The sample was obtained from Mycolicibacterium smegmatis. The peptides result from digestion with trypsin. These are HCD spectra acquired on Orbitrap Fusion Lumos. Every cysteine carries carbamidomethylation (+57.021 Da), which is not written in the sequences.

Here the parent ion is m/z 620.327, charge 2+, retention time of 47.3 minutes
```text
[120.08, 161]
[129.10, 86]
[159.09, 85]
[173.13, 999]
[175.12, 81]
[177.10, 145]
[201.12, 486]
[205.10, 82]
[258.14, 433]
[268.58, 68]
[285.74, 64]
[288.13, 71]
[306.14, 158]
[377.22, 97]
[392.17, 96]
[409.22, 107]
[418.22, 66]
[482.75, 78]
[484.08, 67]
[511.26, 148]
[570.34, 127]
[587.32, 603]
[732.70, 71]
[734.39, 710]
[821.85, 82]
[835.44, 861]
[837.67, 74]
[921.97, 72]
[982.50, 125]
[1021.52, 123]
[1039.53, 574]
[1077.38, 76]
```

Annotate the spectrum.
120.08  Imm-F
173.13  a2
175.12  y1
177.10  int GF-28
201.12  b2
205.10  int GF
258.14  b3
288.13  int GFT-18
306.14  int GFT
409.22  y7-18^2+
418.22  y7^2+
482.75  y8-18^2+
511.26  y9-18^2+
587.32  y5
734.39  y6
835.44  y7
982.50  y8
1021.52  y9-18
1039.53  y9

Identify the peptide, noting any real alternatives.
- SLGFTFGQNLR [confident]

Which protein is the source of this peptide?
Glutamate permease (MSMEG_2726, A0QVX2), residues 132 to 142.